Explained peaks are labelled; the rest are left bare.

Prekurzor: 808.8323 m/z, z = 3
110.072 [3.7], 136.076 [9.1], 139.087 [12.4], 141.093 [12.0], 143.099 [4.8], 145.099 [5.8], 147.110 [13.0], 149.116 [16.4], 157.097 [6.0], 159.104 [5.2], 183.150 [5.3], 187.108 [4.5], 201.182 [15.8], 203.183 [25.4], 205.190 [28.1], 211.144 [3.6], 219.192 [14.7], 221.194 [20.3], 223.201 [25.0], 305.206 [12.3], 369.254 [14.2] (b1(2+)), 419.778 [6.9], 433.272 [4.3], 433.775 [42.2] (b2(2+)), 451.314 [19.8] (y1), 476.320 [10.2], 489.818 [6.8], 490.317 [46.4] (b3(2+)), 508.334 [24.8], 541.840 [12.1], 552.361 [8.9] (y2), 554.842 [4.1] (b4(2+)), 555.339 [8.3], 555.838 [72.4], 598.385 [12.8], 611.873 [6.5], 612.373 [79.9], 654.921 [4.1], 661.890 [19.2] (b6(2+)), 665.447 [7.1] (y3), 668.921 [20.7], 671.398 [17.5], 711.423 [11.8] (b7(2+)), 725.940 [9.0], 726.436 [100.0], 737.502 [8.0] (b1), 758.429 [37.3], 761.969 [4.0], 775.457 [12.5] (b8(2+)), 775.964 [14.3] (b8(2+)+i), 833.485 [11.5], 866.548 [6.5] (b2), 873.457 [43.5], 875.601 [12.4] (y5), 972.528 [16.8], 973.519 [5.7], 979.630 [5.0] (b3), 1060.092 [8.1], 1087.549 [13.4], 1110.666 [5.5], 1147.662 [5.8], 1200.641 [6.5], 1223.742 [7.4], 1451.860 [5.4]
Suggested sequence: [iTRAQ8plex]-K[iTRAQ8plex]ELEDVVQPIITK[iTRAQ8plex]
Estimated confidence: 0.99
Formula: C89[13C]21H190N25[15N]3O31; Theoretical neutral mass: 2423.4767 Da; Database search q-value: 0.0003; Measured neutral mass: 2423.475 Da; Residues whose order the peaks leave open: D5-V6, P9-I10

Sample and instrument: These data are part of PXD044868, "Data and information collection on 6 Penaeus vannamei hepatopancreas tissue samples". The sample analysed here came from Penaeus vannamei. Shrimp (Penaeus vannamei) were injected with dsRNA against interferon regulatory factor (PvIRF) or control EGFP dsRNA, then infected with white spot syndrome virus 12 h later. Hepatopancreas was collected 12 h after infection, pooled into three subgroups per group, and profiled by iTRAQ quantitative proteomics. Recorded for this sample: material: hepatopancreas; treatment: white spot syndrome virus infection; time: 12 h post infection. Proteins were proteolysed with trypsin. Which instrument? Q Exactive HF.